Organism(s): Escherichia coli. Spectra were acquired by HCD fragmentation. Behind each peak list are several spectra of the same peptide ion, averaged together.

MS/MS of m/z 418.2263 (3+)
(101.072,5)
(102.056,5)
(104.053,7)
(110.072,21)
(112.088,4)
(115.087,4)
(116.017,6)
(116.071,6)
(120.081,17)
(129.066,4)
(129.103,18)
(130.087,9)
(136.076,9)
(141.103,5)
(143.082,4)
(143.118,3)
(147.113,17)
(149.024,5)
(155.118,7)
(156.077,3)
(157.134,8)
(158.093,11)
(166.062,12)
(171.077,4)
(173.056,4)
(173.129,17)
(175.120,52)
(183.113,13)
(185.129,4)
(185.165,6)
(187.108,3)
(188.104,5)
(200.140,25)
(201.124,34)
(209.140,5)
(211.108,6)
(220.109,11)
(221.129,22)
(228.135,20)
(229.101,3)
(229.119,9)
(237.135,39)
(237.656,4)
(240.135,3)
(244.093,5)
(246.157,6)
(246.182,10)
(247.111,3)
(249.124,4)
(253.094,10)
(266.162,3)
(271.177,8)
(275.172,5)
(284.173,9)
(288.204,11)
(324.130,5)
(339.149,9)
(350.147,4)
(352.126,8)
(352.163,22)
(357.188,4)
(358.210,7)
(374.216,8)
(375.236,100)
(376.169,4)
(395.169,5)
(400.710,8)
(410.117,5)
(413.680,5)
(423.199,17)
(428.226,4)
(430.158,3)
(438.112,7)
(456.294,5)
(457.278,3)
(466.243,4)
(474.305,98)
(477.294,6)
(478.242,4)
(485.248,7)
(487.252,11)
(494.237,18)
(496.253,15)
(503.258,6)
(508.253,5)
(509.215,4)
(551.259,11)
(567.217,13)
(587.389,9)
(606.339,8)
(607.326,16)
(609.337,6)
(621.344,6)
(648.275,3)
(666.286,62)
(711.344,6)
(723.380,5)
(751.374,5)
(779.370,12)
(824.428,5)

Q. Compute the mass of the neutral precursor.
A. In daltons, 1251.657, from (m/z − 1.00728) × 3.

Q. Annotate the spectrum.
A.
mz,ion
101.072,AG-CO internal
110.072,immonium H
112.088,immonium R-NH3
115.087,AA-CO internal
129.066,AG internal
143.082,AA internal
158.093,y1-NH3
173.056,GD internal
173.129,SL-CO internal
175.120,y1
183.113,SL-H2O internal
187.108,VS internal
201.124,SL internal
209.140,a2
229.119,DI internal
237.135,b2
237.656,y4++
244.093,AGD internal
253.094,HD internal
271.177,y2-NH3
288.204,y2
324.130,HDA internal
352.163,b3
358.210,y3-NH3
375.236,y3
395.169,HDAA internal
423.199,b4
456.294,y4-H2O
457.278,y4-NH3
466.243,a5
474.305,y4
494.237,b5
551.259,b6
587.389,y5
648.275,b7-H2O
666.286,b7
751.374,a8
779.370,b8

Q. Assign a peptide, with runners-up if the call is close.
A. VHDAAGDIVSLR
Conf.: 99%

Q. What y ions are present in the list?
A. y1, y2, y3, y4 and y5.